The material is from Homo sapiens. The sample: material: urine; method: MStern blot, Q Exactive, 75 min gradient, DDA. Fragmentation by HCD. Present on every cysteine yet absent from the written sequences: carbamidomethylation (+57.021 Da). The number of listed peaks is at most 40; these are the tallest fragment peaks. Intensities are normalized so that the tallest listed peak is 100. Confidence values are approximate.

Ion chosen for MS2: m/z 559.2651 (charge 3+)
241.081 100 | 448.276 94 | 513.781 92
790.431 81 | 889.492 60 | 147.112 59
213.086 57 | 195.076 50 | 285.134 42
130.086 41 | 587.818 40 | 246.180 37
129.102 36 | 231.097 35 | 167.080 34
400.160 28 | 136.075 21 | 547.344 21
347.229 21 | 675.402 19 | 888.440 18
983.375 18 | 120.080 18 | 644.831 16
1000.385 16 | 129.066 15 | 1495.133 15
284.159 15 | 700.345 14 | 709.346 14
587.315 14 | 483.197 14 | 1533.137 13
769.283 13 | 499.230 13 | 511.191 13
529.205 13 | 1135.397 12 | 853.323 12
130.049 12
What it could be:
1. EEEDFHVDQVTTVK - 99%
Elemental formula: C72H110N18O28 | Theoretical neutral mass: 1674.7737 Da | Precursor error: -0.1 ppm | Bond coverage: 12 of 13 | Precursor neutral mass: 1674.773 Da | Stretches of unproven order: none
Peak annotations: y1 = 147.11, y2 = 246.18, y3 = 347.23, y4 = 448.28, y5 = 547.34, y6 = 675.40, y7 = 790.43, y8 = 889.49, y9++ = 513.78, y10++ = 587.32, y11++ = 644.83, y12++ = 709.35, y1-H2O = 129.10, y1-NH3 = 130.09, y12-H2O++ = 700.35, b2-H2O = 241.08, b6-H2O = 769.28, b8-H2O = 983.38, a2 = 231.10, int(FH) = 285.13, int(DFH) = 400.16, int(DFHV) = 499.23, int(EDFH) = 529.21, imm. F = 120.08